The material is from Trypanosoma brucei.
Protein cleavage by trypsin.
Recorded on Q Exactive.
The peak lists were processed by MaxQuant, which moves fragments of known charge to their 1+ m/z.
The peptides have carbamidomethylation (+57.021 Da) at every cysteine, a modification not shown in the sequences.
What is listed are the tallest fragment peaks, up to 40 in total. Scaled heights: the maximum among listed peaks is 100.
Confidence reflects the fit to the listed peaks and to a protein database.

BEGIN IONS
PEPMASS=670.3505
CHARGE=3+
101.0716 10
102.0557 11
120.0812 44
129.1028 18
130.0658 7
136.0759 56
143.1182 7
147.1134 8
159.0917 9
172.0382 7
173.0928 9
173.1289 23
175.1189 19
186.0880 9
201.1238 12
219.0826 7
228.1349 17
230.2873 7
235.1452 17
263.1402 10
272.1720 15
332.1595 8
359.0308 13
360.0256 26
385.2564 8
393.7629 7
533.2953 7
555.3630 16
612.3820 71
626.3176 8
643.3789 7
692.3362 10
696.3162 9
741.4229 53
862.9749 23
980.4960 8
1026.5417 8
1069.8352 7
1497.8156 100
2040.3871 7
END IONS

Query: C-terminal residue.
R, arginine.

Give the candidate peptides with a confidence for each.
1) VYSLYGNSVDGLEGGILPR (99%)

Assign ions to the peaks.
102.06 imm E
136.08 imm Y
173.13 SL-CO internal
175.12 y1
201.12 SL internal
228.13 GGI internal
235.15 a2
263.14 b2
272.17 y2
332.16 b3-H2O
385.26 y3
555.36 y5
612.38 y6
626.32 b5
741.42 y7

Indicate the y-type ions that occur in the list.
y1, y2, y3, y5, y6 and y7.

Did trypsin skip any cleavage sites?
No.